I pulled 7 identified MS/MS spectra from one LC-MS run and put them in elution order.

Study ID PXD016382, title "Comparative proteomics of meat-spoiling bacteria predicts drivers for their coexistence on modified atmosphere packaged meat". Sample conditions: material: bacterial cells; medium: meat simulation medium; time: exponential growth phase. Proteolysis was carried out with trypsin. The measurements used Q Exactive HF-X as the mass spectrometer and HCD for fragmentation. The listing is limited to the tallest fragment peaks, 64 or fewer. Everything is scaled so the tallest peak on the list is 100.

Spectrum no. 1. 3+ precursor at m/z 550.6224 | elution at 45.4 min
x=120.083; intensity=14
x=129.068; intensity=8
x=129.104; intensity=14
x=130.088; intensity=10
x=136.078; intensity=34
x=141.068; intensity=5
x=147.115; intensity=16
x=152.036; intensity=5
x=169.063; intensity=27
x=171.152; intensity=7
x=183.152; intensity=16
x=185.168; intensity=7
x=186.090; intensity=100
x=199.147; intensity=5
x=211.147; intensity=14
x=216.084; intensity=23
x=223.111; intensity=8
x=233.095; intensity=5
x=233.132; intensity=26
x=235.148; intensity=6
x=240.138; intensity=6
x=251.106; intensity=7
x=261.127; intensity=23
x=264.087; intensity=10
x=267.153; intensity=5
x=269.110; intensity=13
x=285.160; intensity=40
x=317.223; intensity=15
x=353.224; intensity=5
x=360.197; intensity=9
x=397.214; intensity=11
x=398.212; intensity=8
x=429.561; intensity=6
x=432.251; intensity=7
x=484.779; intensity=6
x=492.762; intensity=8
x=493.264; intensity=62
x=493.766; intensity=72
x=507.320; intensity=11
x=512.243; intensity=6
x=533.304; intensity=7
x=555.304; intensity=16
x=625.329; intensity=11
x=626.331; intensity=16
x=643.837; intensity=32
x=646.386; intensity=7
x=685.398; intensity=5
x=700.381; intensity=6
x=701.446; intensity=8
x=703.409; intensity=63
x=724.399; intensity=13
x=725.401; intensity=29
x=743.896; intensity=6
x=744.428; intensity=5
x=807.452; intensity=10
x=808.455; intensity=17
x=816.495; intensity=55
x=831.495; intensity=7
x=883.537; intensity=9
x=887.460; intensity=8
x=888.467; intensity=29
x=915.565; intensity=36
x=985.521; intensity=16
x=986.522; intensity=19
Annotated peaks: y1 +K = 147.115, y11^2 = 643.837, y11^3 = 429.561, y12^2 +L = 700.381, y13^2 +S = 743.896, b2 +YS = 251.106, y1-H2O = 129.104, y1-NH3 = 130.088, y8-NH3 = 986.522, y8-NH3^2 = 493.766, b2-H2O = 233.095, a2 = 223.111, int(LPAD) = 397.214, immonium F = 120.083, immonium Y = 136.078
Match: YSLPADNRFNPLDK
Assignment confidence: high
Close rivals: none in contention
Calculated monoisotopic mass: 1648.8209 Da

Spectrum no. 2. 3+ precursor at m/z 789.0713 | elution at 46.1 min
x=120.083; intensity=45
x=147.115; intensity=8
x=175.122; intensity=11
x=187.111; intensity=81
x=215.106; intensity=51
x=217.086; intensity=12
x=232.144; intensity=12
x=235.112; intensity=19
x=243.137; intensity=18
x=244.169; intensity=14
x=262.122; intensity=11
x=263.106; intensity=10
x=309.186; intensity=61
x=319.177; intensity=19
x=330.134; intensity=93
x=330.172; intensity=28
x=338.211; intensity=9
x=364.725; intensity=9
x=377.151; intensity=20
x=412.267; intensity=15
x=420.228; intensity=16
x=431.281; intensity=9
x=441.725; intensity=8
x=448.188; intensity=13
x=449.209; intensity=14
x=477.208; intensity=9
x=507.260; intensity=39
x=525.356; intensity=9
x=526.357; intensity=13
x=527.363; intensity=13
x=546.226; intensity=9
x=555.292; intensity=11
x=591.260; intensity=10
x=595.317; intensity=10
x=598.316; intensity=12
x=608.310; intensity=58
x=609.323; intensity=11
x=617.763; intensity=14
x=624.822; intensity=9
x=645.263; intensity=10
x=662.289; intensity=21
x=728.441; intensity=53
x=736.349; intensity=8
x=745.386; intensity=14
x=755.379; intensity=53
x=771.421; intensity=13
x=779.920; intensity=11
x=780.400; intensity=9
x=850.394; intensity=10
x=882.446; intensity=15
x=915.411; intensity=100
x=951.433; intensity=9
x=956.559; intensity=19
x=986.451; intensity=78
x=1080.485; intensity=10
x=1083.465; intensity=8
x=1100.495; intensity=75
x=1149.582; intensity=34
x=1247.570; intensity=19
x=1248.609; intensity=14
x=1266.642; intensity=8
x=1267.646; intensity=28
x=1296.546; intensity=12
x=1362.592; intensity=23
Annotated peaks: y1 +K = 147.115, y7 = 728.441, y7^2 = 364.725, y9 +DL = 956.559, b6 = 736.349, b7 +N = 850.394, b8 +T = 951.433, b9 +E = 1080.485, y8-H2O^2 = 412.267
Match: RYNNSTNTETDIDLPSANVLK
Assignment confidence: high
Close rivals: none in contention
Calculated monoisotopic mass: 2364.1557 Da
Likely also present: DVDFNAC(+57.02)FTSTSGR, charge 2, m/z 788.85; its peaks: y1 = 175.122, b2 = 215.106, y2 = 232.144, y3 = 319.177, b3 = 330.134, y4 = 420.228, b4 = 477.208, y5 = 507.260, y6 = 608.310, b6 = 662.289, y7 = 755.379, y8 = 915.411, y9 = 986.451, y10 = 1100.495, y11 = 1247.570, y12 = 1362.592

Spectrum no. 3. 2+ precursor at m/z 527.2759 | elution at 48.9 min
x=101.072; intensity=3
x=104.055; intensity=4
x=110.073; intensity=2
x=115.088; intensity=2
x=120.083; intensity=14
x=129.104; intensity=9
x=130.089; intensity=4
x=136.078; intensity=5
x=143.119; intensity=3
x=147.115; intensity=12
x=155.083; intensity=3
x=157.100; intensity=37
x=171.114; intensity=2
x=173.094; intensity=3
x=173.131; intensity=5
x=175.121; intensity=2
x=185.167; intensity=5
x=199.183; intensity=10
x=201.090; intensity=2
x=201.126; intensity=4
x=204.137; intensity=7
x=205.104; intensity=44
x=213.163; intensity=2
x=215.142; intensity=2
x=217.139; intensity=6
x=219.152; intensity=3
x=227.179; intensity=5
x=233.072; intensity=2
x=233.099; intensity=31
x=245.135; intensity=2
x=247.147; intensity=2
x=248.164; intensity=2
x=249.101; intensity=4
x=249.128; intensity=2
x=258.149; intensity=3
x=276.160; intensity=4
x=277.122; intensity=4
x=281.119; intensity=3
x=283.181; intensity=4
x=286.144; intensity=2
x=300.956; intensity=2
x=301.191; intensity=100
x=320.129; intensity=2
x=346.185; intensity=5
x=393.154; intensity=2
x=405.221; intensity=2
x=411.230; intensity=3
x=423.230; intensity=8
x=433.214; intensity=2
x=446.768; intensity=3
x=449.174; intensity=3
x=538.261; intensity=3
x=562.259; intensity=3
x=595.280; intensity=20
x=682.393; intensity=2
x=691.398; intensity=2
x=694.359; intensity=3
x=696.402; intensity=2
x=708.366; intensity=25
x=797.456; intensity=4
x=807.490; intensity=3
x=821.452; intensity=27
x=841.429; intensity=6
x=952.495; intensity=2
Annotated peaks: y1 +K = 147.115, y2 +E = 276.160, y3 +F = 423.230, y4 +D = 538.261, y5 +G = 595.280, y6 +I = 708.366, y7 +I = 821.452, y7^2 = 411.230, y8 +M = 952.495, b2 +TM = 233.099, b3 +I = 346.185, y1-H2O = 129.104, y1-NH3 = 130.089, y2-H2O = 258.149, y3-H2O = 405.221, a2 = 205.104, int(IG-CO) = 143.119, int(IG) = 171.114, int(II-CO) = 199.183, int(MI-CO) = 217.139, int(II) = 227.179, int(MI) = 245.135, int(FE-CO) = 249.128, int(FE) = 277.122, int(IGD) = 286.144, int(GDF) = 320.129, int(IGDF) = 433.214, int(GDFE) = 449.174, immonium M = 104.055, immonium F = 120.083
Match: TMIIGDFEK
Assignment confidence: very high
Close rivals: none in contention
Calculated monoisotopic mass: 1052.5212 Da

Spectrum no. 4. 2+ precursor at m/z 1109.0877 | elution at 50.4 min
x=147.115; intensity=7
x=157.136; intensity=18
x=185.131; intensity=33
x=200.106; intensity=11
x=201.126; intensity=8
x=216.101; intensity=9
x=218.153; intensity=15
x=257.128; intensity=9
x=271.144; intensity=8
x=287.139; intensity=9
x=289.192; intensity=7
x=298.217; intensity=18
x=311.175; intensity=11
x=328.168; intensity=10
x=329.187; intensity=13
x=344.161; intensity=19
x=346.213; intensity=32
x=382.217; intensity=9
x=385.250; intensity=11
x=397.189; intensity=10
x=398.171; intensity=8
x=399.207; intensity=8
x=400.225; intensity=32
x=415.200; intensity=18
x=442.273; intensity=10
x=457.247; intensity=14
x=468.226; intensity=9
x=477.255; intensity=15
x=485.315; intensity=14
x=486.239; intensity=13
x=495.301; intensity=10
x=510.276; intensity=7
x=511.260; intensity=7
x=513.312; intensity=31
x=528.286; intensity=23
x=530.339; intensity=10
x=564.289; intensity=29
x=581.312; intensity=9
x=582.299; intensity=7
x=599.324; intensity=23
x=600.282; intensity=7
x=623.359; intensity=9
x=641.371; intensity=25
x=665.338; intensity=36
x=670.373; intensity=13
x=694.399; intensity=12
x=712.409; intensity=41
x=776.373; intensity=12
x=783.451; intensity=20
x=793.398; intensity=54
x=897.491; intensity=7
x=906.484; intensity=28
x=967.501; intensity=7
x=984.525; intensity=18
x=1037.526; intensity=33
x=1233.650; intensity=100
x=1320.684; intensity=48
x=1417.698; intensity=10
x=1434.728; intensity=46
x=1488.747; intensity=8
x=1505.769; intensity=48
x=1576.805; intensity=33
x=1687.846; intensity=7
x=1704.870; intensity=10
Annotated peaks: y1 +K = 147.115, y2 +A = 218.153, y3 +A = 289.192, y4 +G = 346.213, y5 +M = 477.255, y6 +S = 564.289, y7 +T = 665.338, y8 +Q = 793.398, y9 +I = 906.484, y10 +M = 1037.526, y12 +PV = 1233.650, y13 +S = 1320.684, y14 +N = 1434.728, y15 +A = 1505.769, y16 +A = 1576.805, y17 +Q = 1704.870, b2 +AI = 185.131, b3 +L = 298.217, b4 +S = 385.250, b5 +G = 442.273, b6 +A = 513.312, b7 +Q = 641.371, b8 +A = 712.409, b9 +A = 783.451, b10 +N = 897.491, b11 +S = 984.525, y2-NH3 = 201.126, y4-NH3 = 329.187, y8-NH3 = 776.373, y14-NH3 = 1417.698, y15-NH3 = 1488.747, y17-NH3 = 1687.846, b6-H2O = 495.301, b7-H2O = 623.359, b8-H2O = 694.399, b11-NH3 = 967.501, a2 = 157.136, a6 = 485.315, int(AQ) = 200.106, int(SGA) = 216.101, int(GAQ) = 257.128, int(AQA) = 271.144, int(GAQA) = 328.168, int(SGAQ) = 344.161, int(PVMIQT) = 670.373
Match: AILSGAQAANSPVMIQTSMGAAK
Assignment confidence: very high
Close rivals: none in contention
Calculated monoisotopic mass: 2216.1293 Da

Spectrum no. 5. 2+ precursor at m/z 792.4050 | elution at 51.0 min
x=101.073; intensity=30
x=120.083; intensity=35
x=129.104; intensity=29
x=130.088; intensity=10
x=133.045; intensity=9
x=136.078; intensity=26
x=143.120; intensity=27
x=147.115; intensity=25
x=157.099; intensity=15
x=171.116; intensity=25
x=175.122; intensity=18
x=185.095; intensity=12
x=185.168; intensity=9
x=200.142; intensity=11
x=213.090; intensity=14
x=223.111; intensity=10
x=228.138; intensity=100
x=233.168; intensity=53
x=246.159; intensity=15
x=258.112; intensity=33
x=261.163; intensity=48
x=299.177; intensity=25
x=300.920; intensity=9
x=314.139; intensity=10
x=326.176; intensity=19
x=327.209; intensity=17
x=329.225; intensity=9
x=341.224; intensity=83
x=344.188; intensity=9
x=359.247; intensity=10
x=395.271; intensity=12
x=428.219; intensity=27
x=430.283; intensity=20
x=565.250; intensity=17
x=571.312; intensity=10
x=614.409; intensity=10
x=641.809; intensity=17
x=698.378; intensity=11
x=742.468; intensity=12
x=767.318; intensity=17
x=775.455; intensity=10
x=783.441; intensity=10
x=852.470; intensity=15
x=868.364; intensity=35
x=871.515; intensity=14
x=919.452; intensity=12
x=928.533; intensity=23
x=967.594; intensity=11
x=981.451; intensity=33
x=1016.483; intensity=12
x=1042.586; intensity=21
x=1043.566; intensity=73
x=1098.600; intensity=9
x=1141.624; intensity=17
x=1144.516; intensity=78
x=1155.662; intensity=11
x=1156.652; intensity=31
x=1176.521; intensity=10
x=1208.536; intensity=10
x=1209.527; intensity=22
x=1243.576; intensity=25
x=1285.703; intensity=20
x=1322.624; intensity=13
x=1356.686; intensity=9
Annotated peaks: y1 +K = 147.115, y5 = 565.250, y7 +SD = 767.318, y8 +T = 868.364, y9 +L = 981.451, y10 +Y = 1144.516, y11 +V = 1243.576, y12 +L = 1356.686, b2 +IN = 228.138, b3 +L = 341.224, y1-H2O = 129.104, y1-NH3 = 130.088, a2 = 200.142, int(NLV) = 327.209, immonium Y = 136.078
Match: INLVYLTSDSDTDK
Assignment confidence: very high
Close rivals: none in contention
Calculated monoisotopic mass: 1582.7726 Da
Likely also present: GLQELNGEQALALAR, charge 2, m/z 791.94; its peaks: b2 = 171.116, y1 = 175.122, y2 = 246.159, b3 = 299.177, y3 = 359.247, b4 = 428.219, y4 = 430.283, y6 = 614.409, y7 = 742.468, y8 = 871.515, y9 = 928.533, y11 = 1155.662

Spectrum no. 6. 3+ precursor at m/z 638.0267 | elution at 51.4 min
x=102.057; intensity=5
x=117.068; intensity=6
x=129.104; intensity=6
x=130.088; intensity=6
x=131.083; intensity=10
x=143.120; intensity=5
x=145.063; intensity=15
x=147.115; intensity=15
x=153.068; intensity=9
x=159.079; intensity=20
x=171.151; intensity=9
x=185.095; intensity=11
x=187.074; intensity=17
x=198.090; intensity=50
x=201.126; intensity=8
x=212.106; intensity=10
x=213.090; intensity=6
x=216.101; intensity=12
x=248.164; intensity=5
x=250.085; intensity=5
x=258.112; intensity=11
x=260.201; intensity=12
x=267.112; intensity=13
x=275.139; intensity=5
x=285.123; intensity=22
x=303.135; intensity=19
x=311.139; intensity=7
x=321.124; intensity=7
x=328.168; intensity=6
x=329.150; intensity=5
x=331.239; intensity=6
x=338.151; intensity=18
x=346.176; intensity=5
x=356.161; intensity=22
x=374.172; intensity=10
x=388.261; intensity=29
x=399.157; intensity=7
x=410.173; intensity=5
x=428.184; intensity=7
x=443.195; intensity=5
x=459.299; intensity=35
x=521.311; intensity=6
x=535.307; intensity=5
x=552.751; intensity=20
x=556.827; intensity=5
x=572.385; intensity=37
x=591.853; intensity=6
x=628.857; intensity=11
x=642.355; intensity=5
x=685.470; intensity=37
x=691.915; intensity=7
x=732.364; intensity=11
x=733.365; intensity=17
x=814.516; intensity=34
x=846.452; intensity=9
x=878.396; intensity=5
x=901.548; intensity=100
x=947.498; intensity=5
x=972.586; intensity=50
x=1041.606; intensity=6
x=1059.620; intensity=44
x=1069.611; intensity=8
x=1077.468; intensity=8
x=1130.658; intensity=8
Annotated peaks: y1 +K = 147.115, y2 +T = 248.164, y10 = 1069.611, y10^2 = 535.307, y11^2 +L = 591.853, y13^2 +SL = 691.915, y1-H2O = 129.104, y1-NH3 = 130.088, b2-H2O = 213.090, b4-H2O = 399.157, a1 = 102.057
Match: ETGELSLLATTQHAIVTK
Assignment confidence: high
Close rivals: none in contention
Calculated monoisotopic mass: 1911.0313 Da

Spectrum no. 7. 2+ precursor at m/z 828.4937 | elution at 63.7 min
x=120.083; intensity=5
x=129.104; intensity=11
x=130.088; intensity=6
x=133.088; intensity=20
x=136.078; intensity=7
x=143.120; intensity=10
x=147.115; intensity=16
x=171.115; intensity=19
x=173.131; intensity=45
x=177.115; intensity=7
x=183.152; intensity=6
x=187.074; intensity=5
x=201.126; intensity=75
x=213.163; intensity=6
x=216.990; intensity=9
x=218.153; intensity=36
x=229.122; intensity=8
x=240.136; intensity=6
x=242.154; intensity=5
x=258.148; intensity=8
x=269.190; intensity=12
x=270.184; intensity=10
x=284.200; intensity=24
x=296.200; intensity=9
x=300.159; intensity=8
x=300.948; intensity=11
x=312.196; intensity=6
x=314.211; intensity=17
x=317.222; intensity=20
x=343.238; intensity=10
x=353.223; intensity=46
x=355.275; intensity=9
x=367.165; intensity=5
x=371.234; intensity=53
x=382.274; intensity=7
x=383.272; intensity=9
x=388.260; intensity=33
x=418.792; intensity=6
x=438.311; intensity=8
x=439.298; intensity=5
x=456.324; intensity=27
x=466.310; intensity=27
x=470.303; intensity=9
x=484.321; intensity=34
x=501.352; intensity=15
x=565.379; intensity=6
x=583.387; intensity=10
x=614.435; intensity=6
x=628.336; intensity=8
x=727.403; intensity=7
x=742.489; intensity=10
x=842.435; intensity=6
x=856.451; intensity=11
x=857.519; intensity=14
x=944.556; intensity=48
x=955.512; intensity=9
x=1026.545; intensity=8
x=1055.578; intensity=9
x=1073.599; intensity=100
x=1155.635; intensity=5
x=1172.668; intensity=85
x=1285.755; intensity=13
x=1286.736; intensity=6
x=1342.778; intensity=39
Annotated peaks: y1 +K = 147.115, y2 +A = 218.153, y3 +V = 317.222, y4 +A = 388.260, y5 +L = 501.352, y6 +L = 614.435, y7 +Q = 742.489, y8 +D = 857.519, y9 +S = 944.556, y10 +E = 1073.599, y11 +V = 1172.668, y12 +L = 1285.755, y13 +G = 1342.778, b2 +SL = 201.126, b3 +L = 314.211, b4 +G = 371.234, b5 +L = 484.321, b6 +V = 583.387, b11 = 1155.635, y1-H2O = 129.104, y1-NH3 = 130.088, y10-H2O = 1055.578, b3-H2O = 296.200, b4-H2O = 353.223, b5-H2O = 466.310, b6-H2O = 565.379, a2 = 173.131, a4 = 343.238, a5 = 456.324, int(LG-CO) = 143.120, int(LG) = 171.115, int(LV) = 213.163, int(VE) = 229.122, int(QL) = 242.154, int(GLV) = 270.184, int(LLG) = 284.200, int(LGLV) = 383.272
Match: SLLGLVESDQLLAVAK
Assignment confidence: very high
Close rivals: none in contention
Calculated monoisotopic mass: 1654.9505 Da